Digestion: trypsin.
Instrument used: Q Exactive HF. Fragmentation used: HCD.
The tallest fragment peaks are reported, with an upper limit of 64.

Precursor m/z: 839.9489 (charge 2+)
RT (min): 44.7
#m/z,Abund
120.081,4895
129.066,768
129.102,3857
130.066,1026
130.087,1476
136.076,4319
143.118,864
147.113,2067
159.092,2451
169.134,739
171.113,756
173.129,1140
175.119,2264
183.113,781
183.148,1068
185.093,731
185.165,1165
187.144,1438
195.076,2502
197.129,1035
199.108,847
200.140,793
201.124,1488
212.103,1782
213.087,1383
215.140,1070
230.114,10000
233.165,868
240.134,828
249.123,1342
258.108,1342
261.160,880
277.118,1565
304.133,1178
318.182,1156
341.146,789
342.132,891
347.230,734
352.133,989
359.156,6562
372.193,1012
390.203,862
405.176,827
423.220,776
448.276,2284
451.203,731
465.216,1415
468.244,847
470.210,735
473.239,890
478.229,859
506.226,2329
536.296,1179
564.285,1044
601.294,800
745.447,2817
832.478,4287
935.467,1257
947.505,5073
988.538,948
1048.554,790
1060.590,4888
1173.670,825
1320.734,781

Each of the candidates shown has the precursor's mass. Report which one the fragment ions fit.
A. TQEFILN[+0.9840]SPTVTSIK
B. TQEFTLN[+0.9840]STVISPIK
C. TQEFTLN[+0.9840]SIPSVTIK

A. Tally of matched b and y ions: 12 for A, 6 for B and 6 for C.

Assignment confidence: 0.99
Matched peaks: 120.081 -> imm(F), 129.102 -> y1-H2O, 130.087 -> y1-NH3, 147.113 -> y1, 171.113 -> int. PT-CO, 173.129 -> int. TV-CO, 183.113 -> int. TV-H2O, 185.093 -> int. SP, 199.108 -> int. PT, 201.124 -> int. TV, 212.103 -> b2-H2O, 213.087 -> b2-NH3, 230.114 -> b2, 233.165 -> int. FI-CO, 249.123 -> int. EF-CO, 258.108 -> int. QE, 261.160 -> int. FI, 277.118 -> int. EF, 341.146 -> b3-H2O, 342.132 -> b3-NH3, 347.230 -> y3, 359.156 -> b3, 372.193 -> int. EFI-H2O, 390.203 -> int. EFI, 405.176 -> int. QEF, 448.276 -> y4, 478.229 -> a4, 506.226 -> b4, 601.294 -> b5-H2O, 745.447 -> y7, 832.478 -> y8, 947.505 -> y9, 1060.590 -> y10, 1173.670 -> y11, 1320.734 -> y12